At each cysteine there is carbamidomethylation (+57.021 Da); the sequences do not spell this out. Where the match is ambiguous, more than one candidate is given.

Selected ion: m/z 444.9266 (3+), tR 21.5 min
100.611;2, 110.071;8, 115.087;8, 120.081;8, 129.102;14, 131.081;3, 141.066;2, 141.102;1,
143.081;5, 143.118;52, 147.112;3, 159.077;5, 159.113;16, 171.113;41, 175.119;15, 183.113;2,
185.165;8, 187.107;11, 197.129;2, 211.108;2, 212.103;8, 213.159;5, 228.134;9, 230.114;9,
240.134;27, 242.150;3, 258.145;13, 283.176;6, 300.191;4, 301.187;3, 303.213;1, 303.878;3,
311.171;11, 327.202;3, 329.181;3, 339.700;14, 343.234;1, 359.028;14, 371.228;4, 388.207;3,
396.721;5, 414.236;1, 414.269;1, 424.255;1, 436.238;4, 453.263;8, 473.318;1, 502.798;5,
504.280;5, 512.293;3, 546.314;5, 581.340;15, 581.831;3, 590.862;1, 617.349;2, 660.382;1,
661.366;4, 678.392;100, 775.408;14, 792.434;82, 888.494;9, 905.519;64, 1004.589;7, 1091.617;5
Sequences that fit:
1. VAASVLNP(ox)YVKR (55%)
Measured neutral mass: 1331.758 Da
Peak annotations: int(AA-CO) at 115.087 | int(AS-CO) at 131.081 | int(AS-H2O) at 141.066 | int(AA) at 143.081 | a2+ at 143.118 | int(AS) at 159.077 | int(SV-CO) at 159.113 | b2+ at 171.113 | y1+ at 175.119 | int(VL-CO) at 185.165 | int(SV) at 187.107 | int(AAS-H2O) at 212.103 | int(VL) at 213.159 | int(LN) at 228.134 | int(AAS) at 230.114 | int(ASV-H2O) at 240.134 | b3+ at 242.150 | int(ASV) at 258.145 | y4++ at 283.176 | int(SVL) at 300.191 | a4+ at 301.187 | y2+ at 303.213 | b4-H2O+ at 311.171 | int(VLN) at 327.202 | b4+ at 329.181 | y5++ at 339.700 | int(ASVL) at 371.228 | y6-NH3++ at 388.207 | y6++ at 396.721 | int(SVLN) at 414.236 | y7++ at 453.263 | y8++ at 502.798 | int(P(ox)YVK) at 504.280 | y9++ at 546.314 | y10++ at 581.831 | y11++ at 617.349 | y5-NH3+ at 661.366 | y5+ at 678.392 | y6-NH3+ at 775.408 | y6+ at 792.434 | y7-NH3+ at 888.494 | y7+ at 905.519 | y8+ at 1004.589 | y9+ at 1091.617

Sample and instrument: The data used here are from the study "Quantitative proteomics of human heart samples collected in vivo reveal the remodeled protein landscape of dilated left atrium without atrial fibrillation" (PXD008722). The sample material stems from Homo sapiens. Sample details: material: right atrium biopsy; clinical group: mitral valve regurgitation; fraction: 6. Enzyme used for proteolysis: trypsin. Instrument: Q Exactive (fragmentation by HCD).